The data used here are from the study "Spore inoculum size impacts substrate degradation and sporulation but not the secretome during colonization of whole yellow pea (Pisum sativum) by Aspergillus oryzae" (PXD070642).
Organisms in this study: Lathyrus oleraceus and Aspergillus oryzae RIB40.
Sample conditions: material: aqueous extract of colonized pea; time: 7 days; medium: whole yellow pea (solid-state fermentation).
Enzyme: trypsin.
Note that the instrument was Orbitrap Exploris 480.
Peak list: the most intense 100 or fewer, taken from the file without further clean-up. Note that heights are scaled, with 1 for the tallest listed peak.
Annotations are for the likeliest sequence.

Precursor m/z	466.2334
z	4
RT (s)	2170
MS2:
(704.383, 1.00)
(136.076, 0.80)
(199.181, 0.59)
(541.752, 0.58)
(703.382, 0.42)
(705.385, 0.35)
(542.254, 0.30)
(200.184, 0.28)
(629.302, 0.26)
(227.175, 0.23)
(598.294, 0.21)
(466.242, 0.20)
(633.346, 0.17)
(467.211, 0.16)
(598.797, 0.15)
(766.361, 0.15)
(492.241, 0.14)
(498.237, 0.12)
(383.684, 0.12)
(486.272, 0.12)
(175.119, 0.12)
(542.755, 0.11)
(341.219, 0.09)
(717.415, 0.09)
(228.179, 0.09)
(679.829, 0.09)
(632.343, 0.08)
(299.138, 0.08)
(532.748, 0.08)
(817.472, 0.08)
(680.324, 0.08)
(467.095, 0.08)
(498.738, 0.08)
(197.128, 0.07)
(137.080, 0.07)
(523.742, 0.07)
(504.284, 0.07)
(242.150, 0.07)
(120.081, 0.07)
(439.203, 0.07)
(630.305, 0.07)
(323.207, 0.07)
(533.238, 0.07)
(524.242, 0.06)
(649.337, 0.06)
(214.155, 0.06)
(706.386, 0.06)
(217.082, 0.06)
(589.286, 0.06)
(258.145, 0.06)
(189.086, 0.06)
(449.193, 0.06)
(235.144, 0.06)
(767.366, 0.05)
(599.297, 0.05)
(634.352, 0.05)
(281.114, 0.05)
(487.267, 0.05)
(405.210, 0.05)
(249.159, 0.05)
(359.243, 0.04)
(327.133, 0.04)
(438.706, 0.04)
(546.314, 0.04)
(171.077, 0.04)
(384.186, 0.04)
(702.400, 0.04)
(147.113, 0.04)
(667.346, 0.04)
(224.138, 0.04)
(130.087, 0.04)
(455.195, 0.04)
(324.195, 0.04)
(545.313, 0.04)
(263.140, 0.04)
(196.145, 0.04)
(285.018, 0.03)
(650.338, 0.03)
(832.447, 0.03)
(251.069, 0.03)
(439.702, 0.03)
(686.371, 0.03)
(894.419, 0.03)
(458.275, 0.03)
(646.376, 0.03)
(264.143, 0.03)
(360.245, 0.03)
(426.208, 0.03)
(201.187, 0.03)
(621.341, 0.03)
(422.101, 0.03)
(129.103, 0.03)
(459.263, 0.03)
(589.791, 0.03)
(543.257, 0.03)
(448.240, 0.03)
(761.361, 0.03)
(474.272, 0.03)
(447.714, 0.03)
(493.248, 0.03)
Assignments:
- Y immonium, 136.08
- y9^2, 541.75
- y9^2 13C, 542.25
- y5, 629.30
- y10^2, 598.29
- y10^2 13C, 598.80
- y6, 766.36
- y4, 492.24
- y8^2, 498.24
- y6^2, 383.68
- b4-H2O, 486.27
- y1, 175.12
- y9^2 13C2, 542.76
- b3, 341.22
- y11^2, 679.83
- int YY-CO, 299.14
- y9-H2O^2, 532.75
- y11^2 13C, 680.32
- y8^2 13C, 498.74
- Y immonium 13C, 137.08
- b4, 504.28
- b2, 242.15
- y7-NH3^2, 439.20
- y5 13C, 630.31
- b3-H2O, 323.21
- y9-NH3^2, 533.24
- b5-H2O, 649.34
- a2, 214.16
- y10-H2O^2, 589.29
- int ST, 189.09
- int VY-CO, 235.14
- y6 13C, 767.37
- y10^2 13C2, 599.30
- y3, 405.21
- int YY, 327.13
- y7-H2O^2, 438.71
- int ST-H2O, 171.08
- y6^2 13C, 384.19
- b5, 667.35
- b2-H2O, 224.14
- b3-NH3, 324.20
- int VY, 263.14
- b5-H2O 13C, 650.34
- y7-NH3^2 13C, 439.70
- y7, 894.42
- y10-H2O^2 13C, 589.79
- y9^2 13C3, 543.26
- y12^2, 761.36
- y7^2, 447.71
- y4 13C, 493.25
Top hit: QLVYYLSTQHHSTER
Estimated probability: 0.99
Modified residues: none | Formula: C82H124N24O26 | Calculated mass: 1860.9119 Da | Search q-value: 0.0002 | Source protein: Dipeptidyl peptidase 4 (dpp4, Q2UH35) | Position in protein: 403-417